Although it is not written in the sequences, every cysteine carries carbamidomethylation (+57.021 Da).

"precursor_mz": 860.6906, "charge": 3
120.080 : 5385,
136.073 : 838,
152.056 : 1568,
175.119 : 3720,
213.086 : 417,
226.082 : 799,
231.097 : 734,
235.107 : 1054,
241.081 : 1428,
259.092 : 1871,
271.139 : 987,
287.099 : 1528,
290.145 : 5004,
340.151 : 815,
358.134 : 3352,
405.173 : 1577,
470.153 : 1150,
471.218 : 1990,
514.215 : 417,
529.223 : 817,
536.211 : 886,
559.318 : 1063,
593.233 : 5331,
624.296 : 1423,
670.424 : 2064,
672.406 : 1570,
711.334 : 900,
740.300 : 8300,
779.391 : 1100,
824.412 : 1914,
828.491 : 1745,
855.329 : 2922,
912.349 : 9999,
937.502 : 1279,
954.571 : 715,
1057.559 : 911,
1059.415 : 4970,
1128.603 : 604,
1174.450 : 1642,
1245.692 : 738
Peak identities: 175.12 y1, 290.15 y2, 405.17 y3, 536.21 y4, 593.23 y5, 740.30 y6, 855.33 y7, 912.35 y8, 1059.42 y9, 1174.45 y10, 259.09 b2, 529.22 b5, 241.08 b2-H2O, 340.15 b3-H2O, 624.30 b6-H2O, 711.33 b7-H3PO4, 824.41 b8-H3PO4, 937.50 b9-H3PO4, 231.10 a2, 271.14 int(VGN), 120.08 immonium F
Best match: EEVGNIS(ph)ILQENDFGDFGMDDR - almost certain
Calculated mass: 2579.0523 Da | Matched intensity: 72% | Bond coverage: 12 of 21 | Source protein: Double-strand-break repair protein rad21 homolog (RAD21, O60216) | Residues: 147-168 | Observed mass: 2579.050 Da

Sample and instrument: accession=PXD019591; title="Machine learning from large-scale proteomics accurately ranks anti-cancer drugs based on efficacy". Origin (species): Homo sapiens. Experimental condition: material: cancer cell line. The enzyme used for digestion was trypsin. Source instrument: Q Exactive Plus.